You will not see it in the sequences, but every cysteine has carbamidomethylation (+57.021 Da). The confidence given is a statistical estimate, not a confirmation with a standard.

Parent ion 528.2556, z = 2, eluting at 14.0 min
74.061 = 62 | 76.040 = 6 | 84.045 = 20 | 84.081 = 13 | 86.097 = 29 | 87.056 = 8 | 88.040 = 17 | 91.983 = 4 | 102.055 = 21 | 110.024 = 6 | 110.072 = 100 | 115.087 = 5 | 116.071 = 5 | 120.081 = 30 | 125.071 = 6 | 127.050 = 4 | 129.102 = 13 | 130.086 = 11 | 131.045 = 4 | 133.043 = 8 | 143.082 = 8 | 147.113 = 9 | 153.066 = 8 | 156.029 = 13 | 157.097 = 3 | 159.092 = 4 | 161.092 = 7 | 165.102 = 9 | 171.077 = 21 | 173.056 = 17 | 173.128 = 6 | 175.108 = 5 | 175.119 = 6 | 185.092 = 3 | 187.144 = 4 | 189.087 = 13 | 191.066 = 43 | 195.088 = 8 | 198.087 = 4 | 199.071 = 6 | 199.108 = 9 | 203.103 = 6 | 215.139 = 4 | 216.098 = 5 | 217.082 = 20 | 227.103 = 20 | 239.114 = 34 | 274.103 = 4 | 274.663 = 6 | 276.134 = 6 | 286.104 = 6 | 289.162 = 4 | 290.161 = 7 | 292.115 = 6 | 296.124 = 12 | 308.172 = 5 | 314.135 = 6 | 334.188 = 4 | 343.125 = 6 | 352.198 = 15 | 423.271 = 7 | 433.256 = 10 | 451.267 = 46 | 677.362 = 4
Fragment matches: 76.040 y1 +G | 191.066 y2 +D | 292.115 y3 +T | 239.114 b2 +HT | 352.198 b3 +I | 451.267 b4 +V | 274.663 b5(2+) +P | 677.362 b6 +E | 173.056 y2-H2O | 274.103 y3-H2O | 334.188 b3-H2O | 433.256 b4-H2O | 423.271 a4 | 296.124 internal PES-H2O | 314.135 internal PES | 74.061 T immonium | 84.045 E-H2O immonium | 86.097 L/I immonium | 88.040 D immonium | 102.055 E immonium | 110.072 H immonium
Putative peptide: HTIVPESTDG
Probability correct: 0.99
Mods: none
Molecular formula: C44H70N12O18
Monoisotopic mass: 1054.4931 Da
Mass error: +3.4 ppm
Intensity explained: 57%
Residues whose order the peaks leave open: H1-T2

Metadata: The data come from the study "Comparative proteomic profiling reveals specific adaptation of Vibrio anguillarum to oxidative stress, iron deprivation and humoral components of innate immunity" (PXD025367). Sample conditions: organism: Vibrio anguillarum. Proteolysis: trypsin. The instrument was Q Exactive, and the fragmentation method was HCD.